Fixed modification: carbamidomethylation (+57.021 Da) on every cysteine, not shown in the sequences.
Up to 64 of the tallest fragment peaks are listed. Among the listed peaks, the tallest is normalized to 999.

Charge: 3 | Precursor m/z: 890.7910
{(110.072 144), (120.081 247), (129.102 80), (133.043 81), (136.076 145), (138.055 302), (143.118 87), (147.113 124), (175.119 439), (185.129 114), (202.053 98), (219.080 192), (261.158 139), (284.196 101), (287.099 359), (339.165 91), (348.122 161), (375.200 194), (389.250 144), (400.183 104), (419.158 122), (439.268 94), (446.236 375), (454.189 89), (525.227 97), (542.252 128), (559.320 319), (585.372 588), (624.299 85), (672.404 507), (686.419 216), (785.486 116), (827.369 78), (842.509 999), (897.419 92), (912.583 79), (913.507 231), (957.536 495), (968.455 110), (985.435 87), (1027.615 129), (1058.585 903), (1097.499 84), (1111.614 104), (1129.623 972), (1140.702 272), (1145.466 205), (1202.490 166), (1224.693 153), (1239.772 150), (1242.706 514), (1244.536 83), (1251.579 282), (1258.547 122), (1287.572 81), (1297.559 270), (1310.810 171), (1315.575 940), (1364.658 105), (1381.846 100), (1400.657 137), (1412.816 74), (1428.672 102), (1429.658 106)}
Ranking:
1. AM[Oxidation]EAISHAGTCLGILATDGILLAAER: 99%
Modifications: oxidation on M2; Chemical formula: C113H192N32O38S2; Calculated monoisotopic mass: 2669.3517 Da; Mass error: -0.2 ppm; Intensity explained: 64%; Backbone bonds with an ion: 19 of 25; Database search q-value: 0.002; Order taken from the database: A1-M2, I5-A8, G9-T10, A24-E25
What each peak is:
{(110.072 144) imm H, (120.081 247) none, (129.102 80) none, (133.043 81) imm C(cam), (136.076 145) none, (138.055 302) none, (143.118 87) none, (147.113 124) none, (175.119 439) y1, (185.129 114) internal AI, (202.053 98) none, (219.080 192) b2, (261.158 139) none, (284.196 101) internal LGI, (287.099 359) none, (339.165 91) none, (348.122 161) b3, (375.200 194) y3, (389.250 144) none, (400.183 104) none, (419.158 122) b4, (439.268 94) none, (446.236 375) y4, (454.189 89) none, (525.227 97) none, (542.252 128) none, (559.320 319) y5, (585.372 588) none, (624.299 85) none, (672.404 507) y6, (686.419 216) none, (785.486 116) y7, (827.369 78) b8, (842.509 999) y8, (897.419 92) none, (912.583 79) none, (913.507 231) none, (957.536 495) y9, (968.455 110) none, (985.435 87) b10, (1027.615 129) none, (1058.585 903) y10, (1097.499 84) none, (1111.614 104) y11-H2O, (1129.623 972) y11, (1140.702 272) none, (1145.466 205) b11, (1202.490 166) none, (1224.693 153) y12-H2O, (1239.772 150) none, (1242.706 514) y12, (1244.536 83) none, (1251.579 282) b13-CH4SO, (1258.547 122) b12, (1287.572 81) none, (1297.559 270) b13-H2O, (1310.810 171) none, (1315.575 940) b13, (1364.658 105) b14-CH4SO, (1381.846 100) none, (1400.657 137) none, (1412.816 74) y14, (1428.672 102) b14, (1429.658 106) none}

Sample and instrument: Organisms in this study: Spodoptera frugiperda and Trichoplusia ni. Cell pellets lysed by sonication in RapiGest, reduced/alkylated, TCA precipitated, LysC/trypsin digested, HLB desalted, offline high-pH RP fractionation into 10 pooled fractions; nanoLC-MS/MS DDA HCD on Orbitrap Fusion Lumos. Recorded for this sample: strain: Sf21; material: cells; extract: tryptic peptides, high pH reversed-phase prefractionated; method: MaxQuant Andromeda peak list, HCD FTMS. The protease here was trypsin. Note that fragments of known charge are reported as if singly charged.